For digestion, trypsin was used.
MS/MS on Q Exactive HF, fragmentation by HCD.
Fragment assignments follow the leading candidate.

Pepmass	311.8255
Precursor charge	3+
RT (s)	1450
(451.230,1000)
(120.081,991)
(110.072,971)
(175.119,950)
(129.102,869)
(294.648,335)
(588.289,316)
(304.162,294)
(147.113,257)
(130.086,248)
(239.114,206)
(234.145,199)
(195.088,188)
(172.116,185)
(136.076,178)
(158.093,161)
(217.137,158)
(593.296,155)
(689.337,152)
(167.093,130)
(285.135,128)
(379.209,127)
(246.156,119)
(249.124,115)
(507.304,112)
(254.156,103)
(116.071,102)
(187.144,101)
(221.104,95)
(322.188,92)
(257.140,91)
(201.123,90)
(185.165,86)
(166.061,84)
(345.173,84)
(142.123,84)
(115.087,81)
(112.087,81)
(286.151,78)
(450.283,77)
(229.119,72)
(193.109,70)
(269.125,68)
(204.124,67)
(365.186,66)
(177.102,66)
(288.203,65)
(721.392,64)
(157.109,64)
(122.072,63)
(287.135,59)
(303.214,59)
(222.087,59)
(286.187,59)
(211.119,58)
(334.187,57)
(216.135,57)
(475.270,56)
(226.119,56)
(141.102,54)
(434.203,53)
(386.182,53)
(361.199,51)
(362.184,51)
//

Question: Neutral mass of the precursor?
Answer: It comes to 932.455 Da, via (m/z − 1.00728) × 3.

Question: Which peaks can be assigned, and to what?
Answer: 451.230 [y3], 120.081 [immonium F], 110.072 [immonium H], 175.119 [y1], 294.648 [y4 2+], 588.289 [y4], 304.162 [y2], 239.114 [internal-TH], 158.093 [y1-NH3], 217.137 [a2], 689.337 [y5], 285.135 [internal-HF], 221.104 [internal-TH-H2O], 257.140 [internal-HF-CO], 345.173 [y5 2+], 112.087 [immonium R-NH3], 286.151 [y2-H2O], 157.109 [y1-H2O], 287.135 [y2-NH3], 211.119 [internal-TH-CO], 226.119 [y3 2+], 434.203 [y3-NH3], 386.182 [internal-THF]

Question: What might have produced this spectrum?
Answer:
* MITHFER (almost certain)

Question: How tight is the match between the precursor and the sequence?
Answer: Taking 311.8252 as the calculated m/z, the error equals +0.9 ppm.

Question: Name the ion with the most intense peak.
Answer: The peak at m/z 451.230 belongs to y3, i.e. the last 3 residues (FER), charge 1+.

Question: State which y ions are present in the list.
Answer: y1, y2, y3, y4 and y5.

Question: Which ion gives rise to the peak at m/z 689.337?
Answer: The ion y5 accounts for m/z 689.337: the last 5 residues (THFER), charge 1+.